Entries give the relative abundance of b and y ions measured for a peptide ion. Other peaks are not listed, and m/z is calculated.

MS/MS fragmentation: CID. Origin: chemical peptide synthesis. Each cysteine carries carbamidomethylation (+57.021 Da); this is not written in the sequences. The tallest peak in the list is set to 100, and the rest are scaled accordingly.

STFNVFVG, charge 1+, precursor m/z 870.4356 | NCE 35
Mz 450.198; h 2; annotation b4+
Mz 535.287; h 1; annotation y5+
Mz 549.267; h 36; annotation b5+
Mz 682.356; h 3; annotation y6+
Mz 696.335; h 46; annotation b6+
Mz 795.404; h 100; annotation b7+

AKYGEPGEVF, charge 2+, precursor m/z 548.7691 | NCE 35
Mz 166.086; h 21; annotation y1+
Mz 200.139; h 16; annotation b2+
Mz 265.155; h 43; annotation y2+
Mz 363.203; h 18; annotation b3+
Mz 394.197; h 3; annotation y3+
Mz 416.695; h 8; annotation b8++
Mz 420.224; h 9; annotation b4+
Mz 451.219; h 7; annotation y4+
Mz 466.230; h 65; annotation b9++
Mz 513.251; h 15; annotation y9++
Mz 646.320; h 5; annotation b6+
Mz 677.314; h 10; annotation y6+
Mz 703.341; h 3; annotation b7+
Mz 734.336; h 10; annotation y7+
Mz 832.384; h 98; annotation b8+
Mz 897.399; h 57; annotation y8+
Mz 931.452; h 100; annotation b9+

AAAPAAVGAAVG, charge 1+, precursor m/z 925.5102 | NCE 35
Mz 552.314; h 6; annotation b7+
Mz 609.336; h 5; annotation b8+
Mz 680.373; h 16; annotation b9+
Mz 712.399; h 6; annotation y9+
Mz 751.410; h 38; annotation b10+
Mz 783.436; h 2; annotation y10+
Mz 850.478; h 100; annotation b11+

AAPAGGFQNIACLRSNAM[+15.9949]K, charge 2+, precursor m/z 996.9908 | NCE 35
Mz 722.361; h 8; annotation y6+
Mz 813.398; h 5; annotation y14++
Mz 814.384; h 3; annotation b9+
Mz 835.445; h 5; annotation y7+
Mz 841.909; h 13; annotation y15++
Mz 850.420; h 5; annotation b17++
Mz 923.938; h 5; annotation b18++
Mz 925.954; h 100; annotation y17++
Mz 927.468; h 36; annotation b10+
Mz 961.472; h 3; annotation y18++
Mz 1066.513; h 13; annotation y9+
Mz 1179.597; h 3; annotation y10+
Mz 1271.620; h 3; annotation b13+
Mz 1293.640; h 5; annotation y11+
Mz 1421.699; h 3; annotation y12+
Mz 1427.721; h 3; annotation b14+

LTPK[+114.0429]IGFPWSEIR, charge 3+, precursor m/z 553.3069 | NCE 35
Mz 215.139; h 14; annotation b2+
Mz 288.203; h 3; annotation y2+
Mz 394.208; h 36; annotation y6++
Mz 417.246; h 2; annotation y3+
Mz 436.255; h 4; annotation b7++
Mz 467.743; h 2; annotation y7++
Mz 484.782; h 2; annotation b8++
Mz 496.253; h 4; annotation y8++
Mz 504.278; h 8; annotation y4+
Mz 621.338; h 1; annotation b10++
Mz 667.414; h 2; annotation b5+
Mz 685.859; h 1; annotation b11++
Mz 690.357; h 5; annotation y5+
Mz 722.391; h 100; annotation y11++
Mz 724.435; h 3; annotation b6+
Mz 787.410; h 10; annotation y6+
Mz 871.504; h 7; annotation b7+

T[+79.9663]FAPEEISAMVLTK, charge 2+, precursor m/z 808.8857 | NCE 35
Mz 248.160; h 1; annotation y2+
Mz 329.090; h 9; annotation b2+
Mz 361.245; h 3; annotation y3+
Mz 400.127; h 42; annotation b3+
Mz 460.313; h 4; annotation y4+
Mz 496.278; h 2; annotation y9++
Mz 497.180; h 4; annotation b4+
Mz 591.353; h 5; annotation y5+
Mz 609.326; h 32; annotation y11++
Mz 626.222; h 2; annotation b5+
Mz 644.844; h 18; annotation y12++
Mz 662.391; h 6; annotation y6+
Mz 718.379; h 5; annotation y13++
Mz 749.423; h 13; annotation y7+
Mz 755.265; h 4; annotation b6+
Mz 862.507; h 4; annotation y8+
Mz 868.349; h 3; annotation b7+
Mz 955.381; h 1; annotation b8+
Mz 991.549; h 3; annotation y9+
Mz 1026.418; h 1; annotation b9+
Mz 1157.458; h 1; annotation b10+
Mz 1217.645; h 100; annotation y11+
Mz 1256.527; h 2; annotation b11+
Mz 1288.682; h 3; annotation y12+
Mz 1369.611; h 1; annotation b12+
Mz 1470.659; h 2; annotation b13+

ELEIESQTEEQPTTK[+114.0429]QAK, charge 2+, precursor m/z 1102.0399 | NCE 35
Mz 346.208; h 2; annotation y3+
Mz 372.177; h 3; annotation b3+
Mz 485.261; h 2; annotation b4+
Mz 588.346; h 8; annotation y4+
Mz 614.303; h 3; annotation b5+
Mz 687.847; h 1; annotation y11++
Mz 689.394; h 7; annotation y5+
Mz 701.335; h 2; annotation b6+
Mz 751.876; h 1; annotation y12++
Mz 790.442; h 4; annotation y6+
Mz 795.392; h 5; annotation y13++
Mz 829.394; h 4; annotation b7+
Mz 859.913; h 7; annotation y14++
Mz 887.495; h 100; annotation y7+
Mz 916.455; h 11; annotation y15++
Mz 930.441; h 6; annotation b8+
Mz 980.977; h 6; annotation y16++
Mz 993.469; h 2; annotation b16++
Mz 1015.553; h 19; annotation y8+
Mz 1028.987; h 3; annotation b17++
Mz 1037.519; h 10; annotation y17++
Mz 1059.484; h 5; annotation b9+
Mz 1144.596; h 22; annotation y9+
Mz 1188.527; h 9; annotation b10+
Mz 1273.638; h 16; annotation y10+
Mz 1316.585; h 18; annotation b11+
Mz 1374.686; h 28; annotation y11+
Mz 1502.745; h 4; annotation y12+
Mz 1514.686; h 1; annotation b13+
Mz 1589.777; h 17; annotation y13+
Mz 1615.733; h 2; annotation b14+
Mz 1718.819; h 6; annotation y14+
Mz 1857.871; h 3; annotation b15+
Mz 1985.930; h 2; annotation b16+

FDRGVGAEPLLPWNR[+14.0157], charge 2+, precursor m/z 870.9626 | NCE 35
Mz 416.701; h 1; annotation b8++
Mz 419.204; h 4; annotation b3+
Mz 476.225; h 1; annotation b4+
Mz 521.769; h 1; annotation b10++
Mz 555.309; h 4; annotation y9++
Mz 575.294; h 2; annotation b5+
Mz 586.310; h 14; annotation y4+
Mz 626.838; h 1; annotation b12++
Mz 632.315; h 2; annotation b6+
Mz 633.354; h 20; annotation y11++
Mz 699.394; h 4; annotation y5+
Mz 703.352; h 4; annotation b7+
Mz 739.915; h 100; annotation y13++
Mz 797.428; h 4; annotation y14++
Mz 812.478; h 1; annotation y6+
Mz 832.395; h 36; annotation b8+
Mz 909.531; h 46; annotation y7+
Mz 1038.573; h 10; annotation y8+
Mz 1042.532; h 5; annotation b10+
Mz 1109.610; h 11; annotation y9+
Mz 1155.616; h 29; annotation b11+
Mz 1166.632; h 9; annotation y10+
Mz 1265.700; h 2; annotation y11+
Mz 1322.722; h 10; annotation y12+
Mz 1438.748; h 2; annotation b13+
Mz 1552.791; h 6; annotation b14+

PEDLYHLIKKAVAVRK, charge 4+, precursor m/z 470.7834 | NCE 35
Mz 147.113; h 3; annotation y1+
Mz 215.147; h 2; annotation y6+++
Mz 227.103; h 11; annotation b2+
Mz 237.163; h 1; annotation y4++
Mz 257.845; h 1; annotation y7+++
Mz 286.698; h 4; annotation y5++
Mz 303.214; h 3; annotation y2+
Mz 322.216; h 13; annotation y6++
Mz 342.130; h 14; annotation b3+
Mz 370.538; h 4; annotation b9+++
Mz 375.933; h 8; annotation y10+++
Mz 378.172; h 45; annotation b6++
Mz 386.264; h 18; annotation y7++
Mz 402.282; h 13; annotation y3+
Mz 413.236; h 56; annotation b10+++
Mz 421.619; h 24; annotation y11+++
Mz 434.714; h 30; annotation b7++
Mz 436.915; h 22; annotation b11+++
Mz 450.311; h 21; annotation y8++
Mz 455.214; h 19; annotation b4+
Mz 473.319; h 3; annotation y4+
Mz 475.973; h 3; annotation y12+++
Mz 491.256; h 3; annotation b8++
Mz 493.617; h 10; annotation b13+++
Mz 506.853; h 31; annotation y9++
Mz 513.668; h 23; annotation y13+++
Mz 526.640; h 5; annotation b14+++
Mz 552.010; h 58; annotation y14+++
Mz 555.303; h 12; annotation b9++
Mz 563.395; h 55; annotation y10++
Mz 572.388; h 29; annotation y5+
Mz 578.674; h 9; annotation b15+++
Mz 595.024; h 57; annotation y15+++
Mz 618.277; h 100; annotation b5+
Mz 619.351; h 59; annotation b10++
Mz 631.925; h 20; annotation y11++
Mz 643.425; h 33; annotation y6+
Mz 654.869; h 7; annotation b11++
Mz 704.403; h 2; annotation b12++
Mz 713.456; h 8; annotation y12++
Mz 739.922; h 1; annotation b13++
Mz 755.336; h 12; annotation b6+
Mz 769.998; h 3; annotation y13++
Mz 771.520; h 9; annotation y7+
Mz 827.512; h 3; annotation y14++
Mz 868.420; h 3; annotation b7+
Mz 899.615; h 1; annotation y8+
Mz 981.504; h 4; annotation b8+
Mz 1109.599; h 1; annotation b9+

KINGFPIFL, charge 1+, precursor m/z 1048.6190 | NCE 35
Mz 356.229; h 2; annotation b3+
Mz 413.251; h 2; annotation b4+
Mz 489.307; h 22; annotation y4+
Mz 560.319; h 66; annotation b5+
Mz 636.376; h 5; annotation y5+
Mz 657.372; h 5; annotation b6+
Mz 693.397; h 2; annotation y6+
Mz 770.456; h 48; annotation b7+
Mz 807.440; h 4; annotation y7+
Mz 917.524; h 100; annotation b8+
Mz 920.524; h 6; annotation y8+

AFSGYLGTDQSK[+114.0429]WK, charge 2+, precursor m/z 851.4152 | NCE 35
Mz 306.145; h 1; annotation b3+
Mz 333.192; h 9; annotation y2+
Mz 363.166; h 1; annotation b4+
Mz 503.751; h 3; annotation y7++
Mz 526.230; h 12; annotation b5+
Mz 532.262; h 2; annotation y8++
Mz 575.330; h 10; annotation y3+
Mz 588.804; h 4; annotation y9++
Mz 639.314; h 19; annotation b6+
Mz 662.362; h 16; annotation y4+
Mz 670.336; h 8; annotation y10++
Mz 685.323; h 2; annotation b12++
Mz 696.335; h 3; annotation b7+
Mz 698.846; h 16; annotation y11++
Mz 742.362; h 45; annotation y12++
Mz 778.362; h 4; annotation b13++
Mz 790.421; h 18; annotation y5+
Mz 797.383; h 6; annotation b8+
Mz 815.897; h 6; annotation y13++
Mz 905.448; h 20; annotation y6+
Mz 912.410; h 8; annotation b9+
Mz 1006.495; h 19; annotation y7+
Mz 1040.468; h 4; annotation b10+
Mz 1063.517; h 100; annotation y8+
Mz 1127.500; h 2; annotation b11+
Mz 1176.601; h 42; annotation y9+
Mz 1339.664; h 4; annotation y10+
Mz 1369.638; h 9; annotation b12+
Mz 1396.686; h 3; annotation y11+
Mz 1483.718; h 2; annotation y12+
Mz 1555.718; h 6; annotation b13+

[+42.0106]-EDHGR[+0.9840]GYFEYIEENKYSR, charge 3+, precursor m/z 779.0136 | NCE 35
Mz 262.151; h 2; annotation y2+
Mz 277.158; h 2; annotation y4++
Mz 334.180; h 1; annotation y5++
Mz 348.141; h 1; annotation b6++
Mz 398.701; h 1; annotation y6++
Mz 424.146; h 12; annotation b3+
Mz 425.214; h 14; annotation y3+
Mz 463.222; h 4; annotation y7++
Mz 481.168; h 4; annotation b4+
Mz 503.207; h 5; annotation b8++
Mz 519.764; h 3; annotation y8++
Mz 553.309; h 7; annotation y4+
Mz 567.728; h 1; annotation b9++
Mz 601.296; h 16; annotation y9++
Mz 638.253; h 2; annotation b5+
Mz 649.260; h 4; annotation b10++
Mz 665.817; h 11; annotation y10++
Mz 667.352; h 8; annotation y5+
Mz 695.274; h 3; annotation b6+
Mz 739.352; h 6; annotation y11++
Mz 770.323; h 27; annotation b12++
Mz 796.395; h 13; annotation y6+
Mz 820.883; h 1; annotation y12++
Mz 849.394; h 100; annotation y13++
Mz 858.338; h 7; annotation b7+
Mz 891.866; h 2; annotation b14++
Mz 925.437; h 28; annotation y7+
Mz 927.936; h 7; annotation y14++
Mz 955.913; h 7; annotation b15++
Mz 956.447; h 22; annotation y15++
Mz 1005.406; h 4; annotation b8+
Mz 1024.977; h 2; annotation y16++
Mz 1038.521; h 11; annotation y8+
Mz 1082.490; h 4; annotation y17++
Mz 1134.449; h 12; annotation b9+
Mz 1201.585; h 5; annotation y9+
Mz 1297.512; h 5; annotation b10+
Mz 1410.596; h 4; annotation b11+

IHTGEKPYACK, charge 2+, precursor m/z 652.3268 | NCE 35
Mz 251.150; h 56; annotation b2+
Mz 307.143; h 8; annotation y2+
Mz 352.198; h 13; annotation b3+
Mz 378.181; h 3; annotation y3+
Mz 476.731; h 3; annotation y8++
Mz 527.255; h 16; annotation y9++
Mz 538.262; h 19; annotation b5+
Mz 541.244; h 3; annotation y4+
Mz 579.274; h 27; annotation b10++
Mz 595.785; h 29; annotation y10++
Mz 638.297; h 36; annotation y5+
Mz 666.357; h 5; annotation b6+
Mz 766.392; h 19; annotation y6+
Mz 895.434; h 3; annotation y7+
Mz 926.473; h 5; annotation b8+
Mz 952.456; h 33; annotation y8+
Mz 997.510; h 11; annotation b9+
Mz 1053.503; h 100; annotation y9+
Mz 1157.541; h 5; annotation b10+

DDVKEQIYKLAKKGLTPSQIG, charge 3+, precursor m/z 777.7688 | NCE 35
Mz 501.267; h 13; annotation y5+
Mz 560.288; h 2; annotation b9++
Mz 587.267; h 4; annotation b5+
Mz 602.314; h 9; annotation y6+
Mz 606.869; h 4; annotation y12++
Mz 616.830; h 4; annotation b10++
Mz 652.348; h 4; annotation b11++
Mz 670.917; h 5; annotation y13++
Mz 715.398; h 100; annotation y7+
Mz 716.396; h 11; annotation b12++
Mz 808.954; h 4; annotation b14++
Mz 828.410; h 5; annotation b7+
Mz 865.496; h 25; annotation b15++
Mz 873.020; h 5; annotation y16++
Mz 900.515; h 11; annotation y9+
Mz 916.020; h 58; annotation b16++
Mz 937.541; h 24; annotation y17++
Mz 964.546; h 11; annotation b17++
Mz 991.473; h 7; annotation b8+
Mz 1001.588; h 20; annotation y18++
Mz 1008.062; h 15; annotation b18++
Mz 1028.610; h 5; annotation y10+
Mz 1072.092; h 42; annotation b19++
Mz 1099.647; h 4; annotation y11+
Mz 1119.568; h 4; annotation b9+
Mz 1212.731; h 4; annotation y12+
Mz 1303.689; h 4; annotation b11+